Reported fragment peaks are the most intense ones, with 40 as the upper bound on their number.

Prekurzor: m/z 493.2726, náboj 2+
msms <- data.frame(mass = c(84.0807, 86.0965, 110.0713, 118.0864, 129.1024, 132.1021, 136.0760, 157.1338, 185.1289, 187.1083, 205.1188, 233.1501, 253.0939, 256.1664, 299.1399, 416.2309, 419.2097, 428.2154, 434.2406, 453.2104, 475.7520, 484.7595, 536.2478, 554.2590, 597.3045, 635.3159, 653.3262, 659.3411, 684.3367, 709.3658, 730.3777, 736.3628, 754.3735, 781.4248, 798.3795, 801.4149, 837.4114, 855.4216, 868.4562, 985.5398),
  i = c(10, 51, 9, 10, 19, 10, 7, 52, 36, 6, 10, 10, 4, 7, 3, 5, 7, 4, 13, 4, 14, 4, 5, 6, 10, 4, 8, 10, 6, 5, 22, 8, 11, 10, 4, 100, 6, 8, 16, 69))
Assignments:
y1+ +V 118.0864
y2+ +S 205.1188
y5+ +KYY 659.3411
y6+ +A 730.3777
y7+ +A 801.4149
b2+ +AL 185.1289
b3+ +A 256.1664
b7+ 781.4248
b8+ +S 868.4562
y2-H2O+ 187.1083
a2+ 157.1338
prec-NH3++ 484.7595
prec+ 985.5398
internal AAKY 434.2406
immonium K-NH3 84.0807
immonium L/I 86.0965
immonium Y 136.0760
Interpretation: ALAAKYYSV
Conf.: almost certain
Molecular formula: C47H72N10O13 | Calculated monoisotopic mass: 984.5280 Da | Mass error: +2.7 ppm | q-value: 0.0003 | Source protein: Probable methyltransferase-like protein 25 (METTL25, Q8N6Q8) | Observed mass: 984.531 Da
Apparently also in the isolation window: SLHDTVTTL [z=2] - y1+ 132.1021, y2+ 233.1501, b4+ 453.2104, b5+ 554.2590, b6+ 653.3262, b7+ 754.3735, b8+ 855.4216

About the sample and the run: The sample under study is from Homo sapiens. Experimental condition: run type: fraction series; strain: SK-N-MC expressing HLA-A*02:01; material: cells; health: Ewing sarcoma; treatment: untreated; extract: HLA class I peptides (bb7.2 immunoprecipitation); fraction: 7. The peptides went into the measurement without being digested by a protease. Acquisition was done on Orbitrap Fusion.